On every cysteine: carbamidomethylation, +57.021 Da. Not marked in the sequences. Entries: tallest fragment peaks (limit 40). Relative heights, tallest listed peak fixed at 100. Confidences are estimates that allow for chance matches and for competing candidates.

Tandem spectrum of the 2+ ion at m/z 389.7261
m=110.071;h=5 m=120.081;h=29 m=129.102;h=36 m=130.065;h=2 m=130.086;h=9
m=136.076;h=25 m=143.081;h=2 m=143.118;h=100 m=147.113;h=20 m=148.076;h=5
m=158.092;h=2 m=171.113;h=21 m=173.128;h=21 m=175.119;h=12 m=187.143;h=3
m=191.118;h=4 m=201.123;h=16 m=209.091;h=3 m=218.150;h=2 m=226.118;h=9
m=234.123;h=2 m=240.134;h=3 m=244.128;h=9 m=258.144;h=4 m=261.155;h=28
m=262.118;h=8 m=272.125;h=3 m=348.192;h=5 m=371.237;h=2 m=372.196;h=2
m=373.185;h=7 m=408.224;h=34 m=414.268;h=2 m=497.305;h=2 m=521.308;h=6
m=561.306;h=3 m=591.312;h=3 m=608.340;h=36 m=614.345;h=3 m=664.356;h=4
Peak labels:
mz,ion
147.113,y1 +K
261.155,y2 +N
408.224,y3 +F
521.308,y4 +I
608.340,y5 +S
171.113,b2 +AV
258.144,b3 +S
129.102,y1-H2O
130.086,y1-NH3
244.128,y2-NH3
591.312,y5-NH3
240.134,b3-H2O
143.118,a2
173.128,int(SI-CO)
201.123,int(SI)
234.123,int(FN-CO)
262.118,int(FN)
348.192,int(SIF)
120.081,Imm-F
Shortlist:
  AVSIFNK - probable
Elemental formula: C36H59N9O10 | Calculated monoisotopic mass: 777.4385 Da | Mass error: -1.1 ppm | Share of listed intensity explained: 79% | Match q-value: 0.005 | From protein: HEAT repeat-containing protein 3 (Heatr3, Q8BQM4) | Position in protein: 176-182 | Species: Mus musculus | Stretches of unproven order: A1-V2

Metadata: Sample origin: Mus musculus. The proteins were cleaved with trypsin. Fragmentation: HCD; instrument: Orbitrap Exploris 480.